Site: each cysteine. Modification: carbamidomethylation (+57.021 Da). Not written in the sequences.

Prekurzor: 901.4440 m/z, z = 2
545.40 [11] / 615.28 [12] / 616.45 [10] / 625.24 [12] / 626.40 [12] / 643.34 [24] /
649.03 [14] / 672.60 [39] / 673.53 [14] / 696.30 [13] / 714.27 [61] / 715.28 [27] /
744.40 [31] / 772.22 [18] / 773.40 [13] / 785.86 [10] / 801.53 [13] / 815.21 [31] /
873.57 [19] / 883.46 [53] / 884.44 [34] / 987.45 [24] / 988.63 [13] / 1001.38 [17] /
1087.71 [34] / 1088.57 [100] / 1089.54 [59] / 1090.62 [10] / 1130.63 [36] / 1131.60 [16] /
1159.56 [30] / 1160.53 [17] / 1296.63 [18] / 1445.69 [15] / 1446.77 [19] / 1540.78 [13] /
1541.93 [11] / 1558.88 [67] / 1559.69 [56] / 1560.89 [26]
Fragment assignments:
a6	615.28
b6-H2O	625.24
b6	643.34
y12^2	649.03
y6	672.60
y6 M+1	673.53
b7-H2O	696.30
b7	714.27
b7 M+1	715.28
y7	801.53
b8	815.21
y9	987.45
y9 M+1	988.63
b10	1001.38
y10	1088.57
y10 M+1	1089.54
b11	1130.63
b11 M+1	1131.60
y11	1159.56
y11 M+1	1160.53
y12	1296.63
b14	1445.69
b15-H2O	1540.78
b15-H2O M+1	1541.93
b15	1558.88
b15 M+1	1559.69
Plausible peptides: {"AGTFEHATGEEPFALPK": 0.99}
Error: +2.9 ppm
Explained intensity: 72%
Bond coverage: 8 of 16
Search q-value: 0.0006
Source protein: Dipeptidyl-peptidase (MXAN_3774, Q1D5W7)
Location: 593-609
Species: Myxococcus xanthus

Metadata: The sample was taken from Myxococcus xanthus DK 1622. Recorded for this sample: strain: DK1622; material: colony cells from interaction zone; medium: CTT agar (1.5%); pairing: wild type with wild type (non-boundary); genotype: wild type. Protein digestion was performed with trypsin. MS/MS on LTQ Orbitrap Velos, fragmentation by CID. MS2 resolution: low (0.5 m/z tolerance).